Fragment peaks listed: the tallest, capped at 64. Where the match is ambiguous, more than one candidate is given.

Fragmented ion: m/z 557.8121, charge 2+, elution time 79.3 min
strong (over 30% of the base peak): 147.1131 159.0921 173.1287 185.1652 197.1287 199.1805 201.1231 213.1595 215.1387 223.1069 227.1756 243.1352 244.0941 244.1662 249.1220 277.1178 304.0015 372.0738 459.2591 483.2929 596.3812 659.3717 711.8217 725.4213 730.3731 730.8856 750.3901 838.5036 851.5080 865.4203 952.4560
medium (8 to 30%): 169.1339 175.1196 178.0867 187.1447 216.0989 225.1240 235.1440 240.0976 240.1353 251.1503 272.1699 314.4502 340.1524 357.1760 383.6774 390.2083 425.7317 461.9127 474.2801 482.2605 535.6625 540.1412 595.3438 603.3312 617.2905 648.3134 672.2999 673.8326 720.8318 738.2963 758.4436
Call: FEIELPAAPK
Estimated probability: 99%
Monoisotopic mass: 1113.6070 Da | Precursor mass error: +2.4 ppm | Share of listed intensity explained: 24% | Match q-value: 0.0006 | Source protein: Regulator of MON1-CCZ1 (RMC1, E1BHW7) | Residues: 193-202 | Species: Bos taurus
Annotated peaks:
ion	m/z
y1	147.1131
int(PAA)	240.1353
y2	244.1662
a2	249.1220
b2	277.1178
b3	390.2083
y5	483.2929
y6	596.3812
y7	725.4213
y8	838.5036
Probably mixed in: YSDFEWLR, charge 2, m/z 558.26; its peaks: y1 175.1196, y3 474.2801, y5 750.3901, y6 865.4203, y7 952.4560

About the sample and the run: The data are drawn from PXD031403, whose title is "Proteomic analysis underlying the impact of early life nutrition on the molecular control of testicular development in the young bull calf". Sample origin: Bos taurus. The sample: material: testes parenchyma. Proteins were cut into peptides with trypsin. Mass spectrometer: Q Exactive. Fragmentation method: HCD.